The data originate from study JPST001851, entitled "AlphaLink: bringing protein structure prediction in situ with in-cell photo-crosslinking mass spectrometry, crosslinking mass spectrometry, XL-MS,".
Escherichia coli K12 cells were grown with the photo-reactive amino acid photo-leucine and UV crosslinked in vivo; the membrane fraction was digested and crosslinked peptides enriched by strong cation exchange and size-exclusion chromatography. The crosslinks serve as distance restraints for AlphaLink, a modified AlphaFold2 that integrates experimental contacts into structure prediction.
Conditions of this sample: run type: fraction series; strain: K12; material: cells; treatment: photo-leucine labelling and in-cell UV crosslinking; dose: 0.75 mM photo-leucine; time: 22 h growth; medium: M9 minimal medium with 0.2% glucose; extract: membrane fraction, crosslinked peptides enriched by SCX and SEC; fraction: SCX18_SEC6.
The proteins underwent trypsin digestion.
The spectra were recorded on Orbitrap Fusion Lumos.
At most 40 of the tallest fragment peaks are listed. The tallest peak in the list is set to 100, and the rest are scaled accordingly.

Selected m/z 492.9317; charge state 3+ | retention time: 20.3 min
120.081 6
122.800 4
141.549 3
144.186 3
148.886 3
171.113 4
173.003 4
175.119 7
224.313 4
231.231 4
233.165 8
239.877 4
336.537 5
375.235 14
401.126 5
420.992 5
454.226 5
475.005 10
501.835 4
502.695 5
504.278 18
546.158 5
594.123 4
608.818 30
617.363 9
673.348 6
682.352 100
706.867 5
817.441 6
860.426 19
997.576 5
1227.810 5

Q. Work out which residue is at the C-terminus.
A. The residue is arginine (R).

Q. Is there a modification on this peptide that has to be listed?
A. No, nothing to report.

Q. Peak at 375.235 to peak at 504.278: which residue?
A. Taking the difference yields 129.043, in agreement with glutamate (E), residue mass 129.043.

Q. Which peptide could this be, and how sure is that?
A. IFGRGEAEIESIR
Confidence: almost certain
Other candidates: none

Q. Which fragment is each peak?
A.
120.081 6 imm(F)
122.800 4 ?
141.549 3 ?
144.186 3 ?
148.886 3 ?
171.113 4 ?
173.003 4 ?
175.119 7 y1
224.313 4 ?
231.231 4 ?
233.165 8 a2
239.877 4 ?
336.537 5 ?
375.235 14 y3
401.126 5 ?
420.992 5 ?
454.226 5 ?
475.005 10 ?
501.835 4 ?
502.695 5 ?
504.278 18 y4
546.158 5 ?
594.123 4 ?
608.818 30 y11++
617.363 9 y5
673.348 6 y12-H2O++
682.352 100 y12++
706.867 5 ?
817.441 6 y7
860.426 19 b8
997.576 5 ?
1227.810 5 ?